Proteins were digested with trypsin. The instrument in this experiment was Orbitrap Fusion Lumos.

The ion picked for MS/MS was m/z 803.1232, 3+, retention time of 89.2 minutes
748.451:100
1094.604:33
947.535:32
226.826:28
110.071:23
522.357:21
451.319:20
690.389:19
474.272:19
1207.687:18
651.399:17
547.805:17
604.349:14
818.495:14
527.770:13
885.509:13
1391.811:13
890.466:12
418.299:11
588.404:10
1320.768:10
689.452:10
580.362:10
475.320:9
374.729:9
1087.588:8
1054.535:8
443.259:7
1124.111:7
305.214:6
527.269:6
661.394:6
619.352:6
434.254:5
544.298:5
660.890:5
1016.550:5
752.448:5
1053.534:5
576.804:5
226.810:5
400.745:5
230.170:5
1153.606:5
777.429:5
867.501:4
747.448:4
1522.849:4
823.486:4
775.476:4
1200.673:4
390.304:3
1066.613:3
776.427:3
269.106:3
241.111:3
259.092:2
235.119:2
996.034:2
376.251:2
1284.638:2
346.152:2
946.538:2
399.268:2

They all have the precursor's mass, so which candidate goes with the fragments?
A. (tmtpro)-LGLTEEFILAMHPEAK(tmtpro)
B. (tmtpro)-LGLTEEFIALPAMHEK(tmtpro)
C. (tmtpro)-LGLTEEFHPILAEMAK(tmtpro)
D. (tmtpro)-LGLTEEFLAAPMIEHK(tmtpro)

Choice A ((tmtpro)-LGLTEEFILAMHPEAK(tmtpro)).

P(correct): 0.99
Marked peaks:
y4 748.451
b7 1094.604
b6 947.535
H immonium 110.071
y2 522.357
y1 451.319
b8 1207.687
y3 651.399
b5 818.495
y5 885.509
b10 1391.811
b1 418.299
b3 588.404
b9 1320.768
b4 689.452
b2 475.320
y4^2 374.729
y7 1087.588
y5^2 443.259
cleaved tag 305.214
y5-18^2 434.254
y7^2 544.298
y6 1016.550
y5-18 867.501
b11 1522.849
y8 1200.673
a1 390.304
a7 1066.613
internal MH 269.106
internal MH-28 241.111
internal EE 259.092
internal HP 235.119